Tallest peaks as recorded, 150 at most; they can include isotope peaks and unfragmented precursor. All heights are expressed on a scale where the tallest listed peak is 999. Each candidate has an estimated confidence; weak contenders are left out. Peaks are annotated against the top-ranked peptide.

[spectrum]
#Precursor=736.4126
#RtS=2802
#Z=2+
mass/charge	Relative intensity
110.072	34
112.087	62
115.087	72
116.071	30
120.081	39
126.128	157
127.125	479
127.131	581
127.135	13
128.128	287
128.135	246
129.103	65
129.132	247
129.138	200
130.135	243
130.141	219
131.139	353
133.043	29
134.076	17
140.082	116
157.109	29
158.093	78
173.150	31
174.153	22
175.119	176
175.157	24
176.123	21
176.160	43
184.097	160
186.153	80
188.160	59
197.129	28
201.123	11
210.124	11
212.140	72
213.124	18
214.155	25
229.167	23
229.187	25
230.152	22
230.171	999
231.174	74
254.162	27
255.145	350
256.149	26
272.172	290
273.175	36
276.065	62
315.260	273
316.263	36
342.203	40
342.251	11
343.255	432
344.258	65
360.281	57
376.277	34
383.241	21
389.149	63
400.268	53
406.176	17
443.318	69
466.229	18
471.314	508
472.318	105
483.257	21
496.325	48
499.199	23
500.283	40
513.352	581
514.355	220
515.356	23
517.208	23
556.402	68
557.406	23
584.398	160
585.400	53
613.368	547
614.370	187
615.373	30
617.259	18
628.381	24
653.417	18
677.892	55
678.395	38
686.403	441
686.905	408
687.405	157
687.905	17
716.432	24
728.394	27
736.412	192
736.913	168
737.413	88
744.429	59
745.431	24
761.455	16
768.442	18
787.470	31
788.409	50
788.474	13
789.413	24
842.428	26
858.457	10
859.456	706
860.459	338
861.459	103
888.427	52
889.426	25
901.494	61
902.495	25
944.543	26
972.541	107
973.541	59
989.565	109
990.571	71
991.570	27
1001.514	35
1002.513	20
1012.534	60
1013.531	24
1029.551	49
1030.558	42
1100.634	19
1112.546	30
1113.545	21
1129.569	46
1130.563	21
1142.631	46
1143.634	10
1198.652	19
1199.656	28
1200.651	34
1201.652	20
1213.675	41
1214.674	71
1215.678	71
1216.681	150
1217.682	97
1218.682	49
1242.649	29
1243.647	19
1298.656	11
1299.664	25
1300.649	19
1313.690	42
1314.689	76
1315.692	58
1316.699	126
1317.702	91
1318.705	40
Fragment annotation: 175.119 y1 +R, 272.172 y2 +P, 500.283 y3 +K(succ), 613.368 y4 +I, 728.394 y5 +D, 888.427 y6 +C(cam), 1001.514 y7 +I, 1129.569 y8 +Q, 343.255 b1 +(tmt)-L, 471.314 b2 +Q, 584.398 b3 +I, 744.429 b4 +C(cam), 859.456 b5 +D, 972.541 b6 +I, 1200.651 b7 +K(succ), 157.109 y1-H2O, 158.093 y1-NH3, 254.162 y2-H2O, 255.145 y2-NH3, 483.257 y3-NH3, 1112.546 y8-NH3, 842.428 b5-NH3, 315.260 a1, 443.318 a2, 556.402 a3, 716.432 a4, 944.543 a6, 736.412 parent++, 276.065 int. C(cam)D, 342.203 int. IK(succ), 389.149 int. IC(cam)D, 517.208 int. QIC(cam)D, 617.259 int. C(cam)DIK(succ), 112.087 imm R-NH3, 133.043 imm C(cam), 230.171 cleaved tag, 126.128 reporter, 127.125 reporter, 127.131 reporter, 127.135 reporter, 128.128 reporter, 128.135 reporter, 129.132 reporter, 129.138 reporter, 130.135 reporter, 130.141 reporter, 131.139 reporter, 176.123 y1 isotope, 231.174 cleaved tag isotope, 256.149 y2-NH3 isotope, 273.175 y2 isotope, 316.263 a1 isotope, 344.258 b1 isotope, 472.318 b2 isotope, 557.406 a3 isotope, 585.400 b3 isotope, 614.370 y4 isotope, 615.373 y4 2nd isotope, 736.913 parent++ isotope, 737.413 parent++ 2nd isotope, 745.431 b4 isotope, 860.459 b5 isotope, 861.459 b5 2nd isotope, 889.426 y6 isotope, 973.541 b6 isotope, 1002.513 y7 isotope, 1113.545 y8-NH3 isotope, 1130.563 y8 isotope, 1201.652 b7 isotope
Rank 1: (tmt)-LQIC(cam)DIK(succ)PR - fairly high
Modified residues: a TMT 6/10/11-plex tag on the N-terminus, carbamidomethylation on C4 and succinylation on K7 | Chemical formula: C61[13C]4H111N16[15N]O19S | Species: Mus musculus | Observed mass: 1470.811 Da

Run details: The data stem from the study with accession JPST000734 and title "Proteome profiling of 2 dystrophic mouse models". The sample was prepared from Mus musculus. Conditions of this sample: strain: C57BL/6 background; material: tibialis anterior muscle; health: mixed: healthy and Duchenne muscular dystrophy models; time: 80 weeks of age; multiplexed genotypes: wild type, mdx, mdx52 (3 mice each); fraction: IEF fraction 44. The peptides come from proteins digested with trypsin. Instrument: Q Exactive (fragmentation by HCD).